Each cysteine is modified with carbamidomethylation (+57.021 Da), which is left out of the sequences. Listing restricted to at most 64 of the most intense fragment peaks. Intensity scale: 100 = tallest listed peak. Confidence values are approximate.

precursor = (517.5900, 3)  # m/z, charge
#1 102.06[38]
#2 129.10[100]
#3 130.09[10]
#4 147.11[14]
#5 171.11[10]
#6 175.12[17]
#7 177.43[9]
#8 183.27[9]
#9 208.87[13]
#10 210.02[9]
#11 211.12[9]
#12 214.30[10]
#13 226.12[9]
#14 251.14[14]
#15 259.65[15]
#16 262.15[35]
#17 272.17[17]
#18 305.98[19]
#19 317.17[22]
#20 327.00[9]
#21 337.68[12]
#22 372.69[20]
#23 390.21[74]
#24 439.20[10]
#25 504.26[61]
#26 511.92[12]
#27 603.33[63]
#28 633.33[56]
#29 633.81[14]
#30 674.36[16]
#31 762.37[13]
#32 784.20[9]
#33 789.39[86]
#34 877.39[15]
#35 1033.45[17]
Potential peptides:
#1 ARFEVADEDKQSR (confident, 99%)
Modified residues: none | Molecular formula: C64H103N21O24 | Precursor mass error: -0.2 ppm | Explained intensity: 70% | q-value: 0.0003 | Protein match: Transmembrane protein 134 (TMEM134, Q9H6X4) | Location: 42-54 | Organism: Homo sapiens | Neutral mass: 1549.748 Da
Fragment matches:
ion	m/z
y1	175.12
y2	262.15
y3	390.21
y4^2	259.65
y5	633.33
y5^2	317.17
y6	762.37
y7	877.39
y7^2	439.20
b4	504.26
b5	603.33
b6	674.36
b6^2	337.68
b7	789.39
b9	1033.45
y4-17^2	251.14
y6-18^2	372.69
b2-17	211.12
parent-17^3	511.92
imm E	102.06

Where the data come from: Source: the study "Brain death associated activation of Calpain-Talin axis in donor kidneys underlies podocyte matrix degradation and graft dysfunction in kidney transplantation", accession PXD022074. Sample from Homo sapiens. Sample details: run type: fraction series; material: kidney cortex biopsy, pooled; fraction: gel slice 20. The enzyme used for digestion was trypsin. For these measurements the instrument was Q Exactive HF.